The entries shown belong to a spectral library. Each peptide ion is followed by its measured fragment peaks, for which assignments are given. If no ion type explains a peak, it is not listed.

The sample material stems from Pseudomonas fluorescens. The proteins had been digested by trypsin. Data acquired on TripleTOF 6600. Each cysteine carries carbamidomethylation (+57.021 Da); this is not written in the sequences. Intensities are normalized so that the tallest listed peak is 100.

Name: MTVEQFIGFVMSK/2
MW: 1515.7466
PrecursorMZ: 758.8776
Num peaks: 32
86.0964 1 immonium L/I
120.0822 1 immonium F
129.1025 1 y1-H2O
205.1022 2 a2
233.0972 4 b2
234.1445 3 y2
314.1531 5 b3-H2O
332.1635 1 b3
365.1837 4 y3
389.2184 1 internal QFI
464.2482 4 y4
611.3193 4 y5
668.3441 41 y6
718.3284 2 b6-H2O
736.3362 3 b6
781.4263 24 y7
821.4227 2 a7
849.4159 3 b7
928.5071 37 y8
1035.4865 2 b9-H2O
1038.5416 1 y9-H2O
1039.5336 8 y9-NH3
1053.5179 2 b9
1056.5514 20 y9
1152.5709 2 b10
1167.5807 2 y10-H2O
1185.5938 37 y10
1267.6239 1 y11-NH3
1283.6124 1 b11
1284.6655 16 y11
1385.7129 4 y12
1516.7565 100 prec
Probability: 99%